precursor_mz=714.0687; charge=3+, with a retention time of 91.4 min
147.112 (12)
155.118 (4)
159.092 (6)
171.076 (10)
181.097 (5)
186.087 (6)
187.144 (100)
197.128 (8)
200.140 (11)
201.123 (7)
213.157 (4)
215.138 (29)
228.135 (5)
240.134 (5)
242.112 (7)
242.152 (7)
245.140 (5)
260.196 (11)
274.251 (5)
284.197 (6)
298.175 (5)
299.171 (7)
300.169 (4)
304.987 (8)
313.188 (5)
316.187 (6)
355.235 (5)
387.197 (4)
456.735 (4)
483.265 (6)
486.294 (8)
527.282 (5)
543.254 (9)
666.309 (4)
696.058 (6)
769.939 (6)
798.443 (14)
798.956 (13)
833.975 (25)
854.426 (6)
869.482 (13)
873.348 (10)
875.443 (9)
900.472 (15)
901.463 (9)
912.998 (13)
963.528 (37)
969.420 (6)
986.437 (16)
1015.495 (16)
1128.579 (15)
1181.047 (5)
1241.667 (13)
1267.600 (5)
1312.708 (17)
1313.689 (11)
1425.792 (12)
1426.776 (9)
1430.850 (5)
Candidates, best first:
1. TLTSAAGILALLDEREPELK [99%]
Molecular formula: C94H162N24O32
Precursor mass error: +2.6 ppm
Intensity explained: 63%
Bonds covered: 15 of 19
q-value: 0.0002
Marked peaks: 187.14 -> a2 | 963.53 -> y18^2 | 215.14 -> b2 | 833.98 -> y15^2 | 1312.71 -> y11 | 1015.50 -> y8 | 1128.58 -> y9 | 900.47 -> y7 | 798.44 -> y14^2 | 1241.67 -> y10 | 869.48 -> y16^2 | 913.00 -> y17^2 | 1425.79 -> y12 | 147.11 -> y1 | 260.20 -> y2 | 486.29 -> y4 | 197.13 -> b2-18 | 299.17 -> y5-18^2 | 316.19 -> b3 | 769.94 -> y13^2 | 284.20 -> internal-GIL | 527.28 -> b6-18 | 355.24 -> internal-AGIL | 298.18 -> b3-18 | 313.19 -> internal-AAGI

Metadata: Cleavage enzyme: trypsin. MS/MS on Q Exactive HF-X, fragmentation by HCD.